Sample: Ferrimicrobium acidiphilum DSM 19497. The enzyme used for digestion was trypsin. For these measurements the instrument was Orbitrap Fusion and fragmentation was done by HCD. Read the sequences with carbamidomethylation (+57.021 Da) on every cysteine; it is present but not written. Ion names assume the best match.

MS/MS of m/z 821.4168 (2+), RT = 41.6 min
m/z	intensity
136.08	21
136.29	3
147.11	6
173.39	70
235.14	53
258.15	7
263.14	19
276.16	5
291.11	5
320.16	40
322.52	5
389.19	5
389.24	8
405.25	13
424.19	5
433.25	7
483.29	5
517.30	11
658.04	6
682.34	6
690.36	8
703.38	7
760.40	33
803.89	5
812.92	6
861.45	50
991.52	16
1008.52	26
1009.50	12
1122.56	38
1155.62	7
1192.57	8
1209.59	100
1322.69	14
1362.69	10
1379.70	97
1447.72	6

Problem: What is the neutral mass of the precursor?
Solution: 1640.819 Da, which is the difference m/z − 1.00728 multiplied by 2.

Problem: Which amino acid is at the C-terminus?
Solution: K = lysine.

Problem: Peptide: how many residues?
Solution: 14 residues.

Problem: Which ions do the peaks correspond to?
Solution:
* 147.11 = y1+
* 276.16 = y2+
* 389.24 = y3+
* 517.30 = y4+
* 703.38 = y5+
* 760.40 = y6+
* 861.45 = y7+
* 1008.52 = y8+
* 1122.56 = y9+
* 1209.59 = y10+
* 1322.69 = y11+
* 1379.70 = y12+
* 690.36 = y12++
* 263.14 = b2+
* 320.16 = b3+
* 433.25 = b4+
* 258.15 = y2-H2O+
* 1192.57 = y10-NH3+
* 1362.69 = y12-NH3+
* 235.14 = a2+
* 405.25 = a4+
* 812.92 = precursor-NH3++
* 136.08 = Y immonium

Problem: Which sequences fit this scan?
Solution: YVGLSNFTGWQLQ[+0.9840]K (98%)

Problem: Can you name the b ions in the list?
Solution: b2, b3 and b4.